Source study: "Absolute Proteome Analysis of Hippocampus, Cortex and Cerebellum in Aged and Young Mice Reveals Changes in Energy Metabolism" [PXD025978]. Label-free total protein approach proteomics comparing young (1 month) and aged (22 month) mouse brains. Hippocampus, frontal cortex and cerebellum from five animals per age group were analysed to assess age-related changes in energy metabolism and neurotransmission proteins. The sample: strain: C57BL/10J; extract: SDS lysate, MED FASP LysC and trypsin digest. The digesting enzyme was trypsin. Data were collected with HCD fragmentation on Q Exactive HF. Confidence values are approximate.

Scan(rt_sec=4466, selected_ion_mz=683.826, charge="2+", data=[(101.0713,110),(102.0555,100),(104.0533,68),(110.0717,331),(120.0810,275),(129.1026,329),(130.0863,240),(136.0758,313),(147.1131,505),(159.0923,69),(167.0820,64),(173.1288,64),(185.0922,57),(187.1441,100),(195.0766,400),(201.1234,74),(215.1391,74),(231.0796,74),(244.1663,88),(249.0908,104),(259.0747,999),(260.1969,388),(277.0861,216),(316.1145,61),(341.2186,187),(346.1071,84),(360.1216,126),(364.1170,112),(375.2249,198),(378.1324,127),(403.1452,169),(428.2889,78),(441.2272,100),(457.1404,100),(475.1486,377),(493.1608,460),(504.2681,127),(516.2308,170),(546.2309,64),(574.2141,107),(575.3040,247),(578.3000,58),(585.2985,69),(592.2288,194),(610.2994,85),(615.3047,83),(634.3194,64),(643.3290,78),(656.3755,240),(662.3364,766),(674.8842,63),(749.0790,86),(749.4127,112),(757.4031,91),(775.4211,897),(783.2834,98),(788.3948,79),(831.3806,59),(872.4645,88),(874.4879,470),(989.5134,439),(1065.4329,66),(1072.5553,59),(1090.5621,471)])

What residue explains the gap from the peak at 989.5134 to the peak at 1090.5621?
Measured gap 101.0487 versus residue mass 101.0477: a match to threonine (T).

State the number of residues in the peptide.
The peptide is 12 residues long.

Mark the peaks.
y1 (147.1131), y2 (260.1969), y3 (375.2249), y4 (504.2681), y5 (575.3040), y6 (662.3364), y7 (775.4211), y8 (874.4879), y9 (989.5134), y10 (1090.5621), b2 (277.0861), b3 (378.1324), b4 (493.1608), b5 (592.2288), y1-H2O (129.1026), y1-NH3 (130.0863), y7-H2O (757.4031), y10-H2O (1072.5553), y11-H2O²⁺ (610.2994), b2-H2O (259.0747), b3-H2O (360.1216), b4-H2O (475.1486), b5-H2O (574.2141), a1 (102.0555), a2 (249.0908), internal LS-CO (173.1288), internal LS (201.1234), internal AED (316.1145), internal M(ox)TD-H2O (346.1071), internal M(ox)TD (364.1170), internal SAED (403.1452), immonium M (104.0533)

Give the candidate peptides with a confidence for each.
(ac)-SM(ox)TDVLSAEDIK
Match probability: 99%

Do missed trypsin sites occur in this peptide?
Missed cleavages: none.

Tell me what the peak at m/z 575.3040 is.
The peak at m/z 575.3040 is assigned to y5, which represents the last 5 residues (AEDIK), charge 1+.